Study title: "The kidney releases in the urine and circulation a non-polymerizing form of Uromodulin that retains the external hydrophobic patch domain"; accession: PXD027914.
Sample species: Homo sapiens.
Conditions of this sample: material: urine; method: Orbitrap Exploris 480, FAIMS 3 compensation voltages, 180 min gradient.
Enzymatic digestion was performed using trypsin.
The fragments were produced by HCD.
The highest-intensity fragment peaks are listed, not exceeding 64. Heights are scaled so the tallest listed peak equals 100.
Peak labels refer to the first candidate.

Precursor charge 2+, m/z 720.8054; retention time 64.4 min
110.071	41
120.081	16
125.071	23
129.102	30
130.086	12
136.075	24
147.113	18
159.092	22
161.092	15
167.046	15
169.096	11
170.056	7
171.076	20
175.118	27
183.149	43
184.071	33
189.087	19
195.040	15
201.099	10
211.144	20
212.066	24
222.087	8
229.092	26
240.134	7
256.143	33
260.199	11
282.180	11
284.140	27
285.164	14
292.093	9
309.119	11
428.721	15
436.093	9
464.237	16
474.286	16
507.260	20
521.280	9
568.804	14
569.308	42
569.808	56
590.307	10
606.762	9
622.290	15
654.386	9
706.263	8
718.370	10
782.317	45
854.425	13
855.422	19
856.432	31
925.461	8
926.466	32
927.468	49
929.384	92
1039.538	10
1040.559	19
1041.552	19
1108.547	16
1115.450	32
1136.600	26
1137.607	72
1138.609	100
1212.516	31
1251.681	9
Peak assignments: 147.113 [y1], 260.199 [y2], 507.260 [y4], 622.290 [y5], 782.317 [y6], 929.384 [y7], 1212.516 [y9], 606.762 [y9²⁺], 229.092 [b2], 129.102 [y1-H2O], 130.086 [y1-NH3], 212.066 [b2-NH3], 309.119 [b3-NH3], 201.099 [a2], 436.093 [internal C[Carbamidomethyl]DC[Carbamidomethyl]], 706.263 [internal PWFC[Carbamidomethyl]D], 120.081 [imm. F], 159.092 [imm. W]
Plausible peptides:
1. NNPWFC[Carbamidomethyl]DC[Carbamidomethyl]SIK	0.99
Modified residues: carbamidomethylation on C6 and carbamidomethylation on C8 | Chemical formula: C62H89N17O19S2 | Error: +0.0 ppm | Explained intensity: 28% | Bonds covered: 7 of 10 | Protein: Leucine-rich repeat transmembrane protein FLRT2 (FLRT2, O43155) | Location: 309-319 | Observed mass: 1439.596 Da | Order taken from the database: P3-W4, C8-S9